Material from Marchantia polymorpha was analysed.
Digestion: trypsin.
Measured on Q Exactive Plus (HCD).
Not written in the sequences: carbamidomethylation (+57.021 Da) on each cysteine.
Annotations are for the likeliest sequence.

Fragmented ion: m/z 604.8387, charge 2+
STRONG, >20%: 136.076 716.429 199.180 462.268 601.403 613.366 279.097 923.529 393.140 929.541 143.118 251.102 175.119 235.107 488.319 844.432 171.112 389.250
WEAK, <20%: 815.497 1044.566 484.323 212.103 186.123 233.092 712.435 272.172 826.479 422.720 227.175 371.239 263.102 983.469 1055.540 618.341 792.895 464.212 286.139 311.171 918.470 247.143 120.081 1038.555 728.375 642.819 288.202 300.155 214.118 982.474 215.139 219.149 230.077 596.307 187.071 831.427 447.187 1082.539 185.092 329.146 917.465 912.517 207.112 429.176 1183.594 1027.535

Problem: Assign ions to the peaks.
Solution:
175.119 y1
272.172 y2
371.239 y3
484.323 y4
613.366 y5
712.435 y6
826.479 y7
923.529 y8
462.268 y8++
1038.555 y9
171.112 b2
286.139 b3
596.307 b6
143.118 a2
311.171 int PNV

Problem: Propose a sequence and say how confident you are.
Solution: {"GLDPNVEIVPR": 0.90}
Probably mixed in: YDNVDLVTIR, 2+, precursor 604.32. Ions: b2 279.097, y2 288.202, y3 389.250, b3 393.140, y4 488.319, y5 601.403, y6 716.429, y7 815.497, y8 929.541, y9 1044.566